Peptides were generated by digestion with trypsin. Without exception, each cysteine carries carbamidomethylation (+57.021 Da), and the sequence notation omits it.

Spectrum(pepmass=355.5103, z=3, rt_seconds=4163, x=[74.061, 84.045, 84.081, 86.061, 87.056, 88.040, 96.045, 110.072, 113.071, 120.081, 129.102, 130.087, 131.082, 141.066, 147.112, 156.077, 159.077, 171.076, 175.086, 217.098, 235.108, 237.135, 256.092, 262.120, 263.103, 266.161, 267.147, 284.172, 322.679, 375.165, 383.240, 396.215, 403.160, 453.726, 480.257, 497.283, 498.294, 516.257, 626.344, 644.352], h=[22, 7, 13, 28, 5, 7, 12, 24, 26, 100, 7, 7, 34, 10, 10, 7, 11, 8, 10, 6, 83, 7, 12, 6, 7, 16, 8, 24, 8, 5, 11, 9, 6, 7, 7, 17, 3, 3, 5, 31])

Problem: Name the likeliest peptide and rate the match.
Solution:
1. GTDFFNVHK: high

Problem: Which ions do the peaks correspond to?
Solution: {"y1++": 74.061, "imm K-NH3": 84.081, "imm N": 87.056, "imm D": 88.040, "imm H": 110.072, "imm F": 120.081, "y1-H2O+": 129.102, "y1-NH3+": 130.087, "a2+": 131.082, "b2-H2O+": 141.066, "y1+": 147.112, "b2+": 159.077, "DF-CO internal": 235.108, "VH internal": 237.135, "b3-H2O+": 256.092, "FN internal": 262.120, "DF internal": 263.103, "y2-H2O+": 266.161, "y2-NH3+": 267.147, "y2+": 284.172, "y5++": 322.679, "y3+": 383.240, "y6++": 396.215, "b4-H2O+": 403.160, "y7++": 453.726, "y4-NH3+": 480.257, "y4+": 497.283, "y5+": 644.352}

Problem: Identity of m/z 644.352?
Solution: m/z 644.352 corresponds to y5+, i.e. the last 5 residues (FNVHK), charge 1+.

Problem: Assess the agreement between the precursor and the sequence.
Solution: Theory gives m/z 355.5102; the error is then +0.4 ppm.

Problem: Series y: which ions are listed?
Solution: y1, y2, y3, y4, y5, y6 and y7.

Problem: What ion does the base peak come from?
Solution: Identity of m/z 120.081: imm F - the immonium ion of phenylalanine.